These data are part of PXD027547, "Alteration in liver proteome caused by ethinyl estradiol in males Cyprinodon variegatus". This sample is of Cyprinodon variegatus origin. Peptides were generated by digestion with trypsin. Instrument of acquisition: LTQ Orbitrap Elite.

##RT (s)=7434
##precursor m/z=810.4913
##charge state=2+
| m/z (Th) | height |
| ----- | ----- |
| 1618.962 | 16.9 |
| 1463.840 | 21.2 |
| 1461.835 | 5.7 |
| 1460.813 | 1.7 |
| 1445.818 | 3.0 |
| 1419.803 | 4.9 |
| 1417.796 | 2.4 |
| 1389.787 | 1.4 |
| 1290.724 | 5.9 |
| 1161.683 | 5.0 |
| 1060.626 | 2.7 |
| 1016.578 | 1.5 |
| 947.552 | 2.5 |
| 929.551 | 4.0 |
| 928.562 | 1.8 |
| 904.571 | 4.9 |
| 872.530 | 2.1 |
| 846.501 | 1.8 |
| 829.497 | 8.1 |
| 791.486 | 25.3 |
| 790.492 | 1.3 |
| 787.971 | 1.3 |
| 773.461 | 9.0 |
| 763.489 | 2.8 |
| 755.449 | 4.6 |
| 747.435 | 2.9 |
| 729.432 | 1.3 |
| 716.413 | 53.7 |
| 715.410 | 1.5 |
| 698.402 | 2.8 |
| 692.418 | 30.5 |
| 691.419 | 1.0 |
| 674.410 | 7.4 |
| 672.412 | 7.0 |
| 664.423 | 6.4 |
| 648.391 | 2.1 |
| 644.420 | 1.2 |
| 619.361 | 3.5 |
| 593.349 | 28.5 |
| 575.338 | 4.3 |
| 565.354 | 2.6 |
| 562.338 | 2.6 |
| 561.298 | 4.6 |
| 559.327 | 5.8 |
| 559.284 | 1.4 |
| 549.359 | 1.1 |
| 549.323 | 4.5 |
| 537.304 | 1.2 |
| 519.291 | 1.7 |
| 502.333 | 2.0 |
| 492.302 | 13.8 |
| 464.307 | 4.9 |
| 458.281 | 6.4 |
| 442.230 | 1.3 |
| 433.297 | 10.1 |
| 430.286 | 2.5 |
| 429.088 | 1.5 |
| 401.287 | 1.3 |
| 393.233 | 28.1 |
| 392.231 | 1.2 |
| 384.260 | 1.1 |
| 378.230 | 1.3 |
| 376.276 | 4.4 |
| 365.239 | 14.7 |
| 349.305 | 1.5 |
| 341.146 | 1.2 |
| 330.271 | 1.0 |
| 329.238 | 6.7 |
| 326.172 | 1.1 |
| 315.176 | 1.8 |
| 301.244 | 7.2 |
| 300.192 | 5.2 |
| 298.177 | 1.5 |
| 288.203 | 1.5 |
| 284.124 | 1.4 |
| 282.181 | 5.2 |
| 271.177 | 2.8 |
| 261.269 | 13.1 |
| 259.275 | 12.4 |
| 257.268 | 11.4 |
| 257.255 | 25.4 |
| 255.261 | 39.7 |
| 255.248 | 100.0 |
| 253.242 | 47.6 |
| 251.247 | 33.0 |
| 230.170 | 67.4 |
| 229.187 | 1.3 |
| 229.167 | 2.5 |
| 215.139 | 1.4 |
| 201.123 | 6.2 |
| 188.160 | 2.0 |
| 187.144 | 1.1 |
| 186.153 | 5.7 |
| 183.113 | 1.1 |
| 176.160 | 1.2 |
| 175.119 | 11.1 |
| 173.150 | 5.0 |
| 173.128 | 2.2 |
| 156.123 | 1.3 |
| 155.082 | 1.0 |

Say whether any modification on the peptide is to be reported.
Yes (a TMT 6/10/11-plex tag on the N-terminus and a TMT 6/10/11-plex tag on K11).

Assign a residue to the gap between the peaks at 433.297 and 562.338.
Delta = 129.041; match: glutamate (E) (residue mass 129.043).

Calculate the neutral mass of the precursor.
Multiplying (m/z − 1.00728) by 2 gives a neutral mass of 1618.968 Da.

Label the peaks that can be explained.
[(230.170, "whole tag"), (282.181, "internal-VTV-H2O"), (284.124, "internal-PGE"), (300.192, "internal-VTV"), (341.146, "internal-PGEG"), (365.239, "a1"), (376.276, "y1"), (393.233, "b1"), (433.297, "y2"), (464.307, "a2"), (492.302, "b2"), (562.338, "y3"), (565.354, "a3"), (575.338, "b3-H2O"), (593.349, "b3"), (619.361, "y4"), (664.423, "a4"), (674.410, "b4-H2O"), (692.418, "b4"), (698.402, "y5-H2O"), (716.413, "y5"), (763.489, "a5"), (791.486, "b5"), (829.497, "y6"), (904.571, "b6"), (928.562, "y7")]

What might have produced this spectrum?
- (tmt)-YVTVVIPGEGK(tmt) 99%

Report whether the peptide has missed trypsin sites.
It has none.

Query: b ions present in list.
b1, b2, b3, b4, b5 and b6.